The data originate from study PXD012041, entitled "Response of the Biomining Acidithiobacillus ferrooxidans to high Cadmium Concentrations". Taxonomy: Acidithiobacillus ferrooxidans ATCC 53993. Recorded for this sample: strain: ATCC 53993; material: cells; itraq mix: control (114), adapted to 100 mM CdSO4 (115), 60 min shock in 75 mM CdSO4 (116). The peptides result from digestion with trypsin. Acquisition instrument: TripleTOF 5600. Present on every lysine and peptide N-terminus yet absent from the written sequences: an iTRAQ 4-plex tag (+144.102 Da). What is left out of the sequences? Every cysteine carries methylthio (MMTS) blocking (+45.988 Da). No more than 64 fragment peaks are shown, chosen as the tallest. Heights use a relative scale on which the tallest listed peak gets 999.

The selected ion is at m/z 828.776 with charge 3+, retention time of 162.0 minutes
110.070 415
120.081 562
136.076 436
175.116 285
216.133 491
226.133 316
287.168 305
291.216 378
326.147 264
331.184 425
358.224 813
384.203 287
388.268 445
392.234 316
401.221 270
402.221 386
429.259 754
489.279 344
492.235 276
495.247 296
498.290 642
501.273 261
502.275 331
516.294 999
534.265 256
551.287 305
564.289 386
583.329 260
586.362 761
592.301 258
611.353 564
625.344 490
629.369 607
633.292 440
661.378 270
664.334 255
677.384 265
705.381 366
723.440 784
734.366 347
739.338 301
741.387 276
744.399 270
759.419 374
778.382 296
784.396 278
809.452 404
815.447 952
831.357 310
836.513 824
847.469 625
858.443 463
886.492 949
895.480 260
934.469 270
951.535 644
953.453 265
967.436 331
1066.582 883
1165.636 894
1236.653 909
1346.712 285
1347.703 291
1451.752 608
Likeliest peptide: AAAASLEGAFSQAVDDIHGQLLR
ID confidence: 99%
Intensity explained: 49%; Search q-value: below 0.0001; Protein match: tRNA modification GTPase MnmE (mnmE, B7J3D2); Residues: 148-170; Organism: Acidithiobacillus ferrooxidans; Measured neutral mass: 2483.306 Da
Identified fragments: 110.070 imm H | 120.081 imm F | 175.116 y1 | 358.224 b3 | 429.259 b4 | 516.294 b5 | 583.329 y10++ | 586.362 y5 | 611.353 b6-H2O | 629.369 b6 | 723.440 y6 | 815.447 b8 | 836.513 y7 | 886.492 b9 | 951.535 y8 | 1066.582 y9 | 1165.636 y10 | 1236.653 y11 | 1346.712 y12-H2O | 1347.703 y12-NH3 | 1451.752 y13